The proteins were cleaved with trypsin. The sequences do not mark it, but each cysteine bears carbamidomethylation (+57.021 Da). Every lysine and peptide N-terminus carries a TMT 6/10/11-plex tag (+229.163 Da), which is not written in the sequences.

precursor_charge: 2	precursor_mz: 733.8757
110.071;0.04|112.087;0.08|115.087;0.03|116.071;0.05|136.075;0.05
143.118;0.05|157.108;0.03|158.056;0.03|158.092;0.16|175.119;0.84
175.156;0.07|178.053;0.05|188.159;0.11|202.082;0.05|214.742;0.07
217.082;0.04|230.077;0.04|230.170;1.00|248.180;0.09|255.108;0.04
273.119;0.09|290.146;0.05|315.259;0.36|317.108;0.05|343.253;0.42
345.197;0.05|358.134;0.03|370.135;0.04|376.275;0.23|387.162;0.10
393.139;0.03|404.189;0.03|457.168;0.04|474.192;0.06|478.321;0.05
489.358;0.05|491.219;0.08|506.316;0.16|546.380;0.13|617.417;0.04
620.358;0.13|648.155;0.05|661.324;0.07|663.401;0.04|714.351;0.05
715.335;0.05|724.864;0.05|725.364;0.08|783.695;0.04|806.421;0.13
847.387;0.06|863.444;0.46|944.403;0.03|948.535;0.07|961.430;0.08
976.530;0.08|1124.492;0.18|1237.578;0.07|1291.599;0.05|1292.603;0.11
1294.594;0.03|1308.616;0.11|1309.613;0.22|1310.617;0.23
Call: LYNDAGISNDR (99%)
Formula: C59[13C]4H100N17[15N]O22 | Intensity explained: 71% | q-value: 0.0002 | Order not fixed by the main ion series: D4-A5
Peaks accounted for: 175.119 y1, 290.146 y2, 404.189 y3, 491.219 y4, 661.324 y6, 847.387 y8, 961.430 y9, 1124.492 y10, 343.253 b1, 506.316 b2, 620.358 b3, 806.421 b5, 863.444 b6, 976.530 b7, 157.108 y1-18, 158.092 y1-17, 273.119 y2-17, 387.162 y3-17, 474.192 y4-17, 714.351 y7-18, 715.335 y7-17, 944.403 y9-17, 315.259 a1, 478.321 a2, 948.535 a7, 724.864 precursor-18(2+), 725.364 precursor-17(2+), 202.082 internal SN, 230.077 internal ND, 317.108 internal SND, 358.134 internal NDAG, 393.139 internal YND, 112.087 immonium R-17, 136.075 immonium Y, 230.170 intact tag